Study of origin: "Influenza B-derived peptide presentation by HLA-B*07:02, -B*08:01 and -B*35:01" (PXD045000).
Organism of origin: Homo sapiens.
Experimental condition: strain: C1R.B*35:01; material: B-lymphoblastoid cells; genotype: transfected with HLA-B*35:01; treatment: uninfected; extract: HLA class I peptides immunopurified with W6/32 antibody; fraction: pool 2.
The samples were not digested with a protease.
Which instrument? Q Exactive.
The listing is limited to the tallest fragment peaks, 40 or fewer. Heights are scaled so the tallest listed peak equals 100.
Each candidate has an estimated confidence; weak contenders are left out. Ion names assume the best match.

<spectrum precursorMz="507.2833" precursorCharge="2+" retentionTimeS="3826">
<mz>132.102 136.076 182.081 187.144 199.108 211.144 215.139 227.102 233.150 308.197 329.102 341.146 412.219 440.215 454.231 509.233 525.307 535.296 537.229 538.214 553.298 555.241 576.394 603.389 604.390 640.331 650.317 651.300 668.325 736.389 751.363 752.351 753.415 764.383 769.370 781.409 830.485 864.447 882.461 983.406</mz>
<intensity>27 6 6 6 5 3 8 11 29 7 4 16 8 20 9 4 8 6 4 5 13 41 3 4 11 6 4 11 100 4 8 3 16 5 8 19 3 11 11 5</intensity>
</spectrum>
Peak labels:
132.102 → y1+
199.108 → PE-CO internal
211.144 → b2+
215.139 → y2-H2O+
227.102 → PE internal
233.150 → y2+
341.146 → PEN internal
440.215 → PENV internal
454.231 → b4+
525.307 → a5+
553.298 → b5+
555.241 → PENVD internal
640.331 → a6+
650.317 → b6-H2O+
651.300 → b6-NH3+
668.325 → b6+
753.415 → a7+
764.383 → b7-NH3+
781.409 → b7+
864.447 → b8-H2O+
882.461 → b8+
Rank 1: IPENVDITL
Probability correct: 0.98
PTMs: none | Calculated monoisotopic mass: 1012.5441 Da | Matched intensity: 78% | Backbone bonds with an ion: 6 of 8 | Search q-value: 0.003 | Protein: Large ribosomal subunit protein uL6 (RPL9, P32969) | Protein positions: 12-20 | Organism: Homo sapiens | Precursor neutral mass: 1012.552 Da | Order not fixed by the main ion series: I1-P2, E3-N4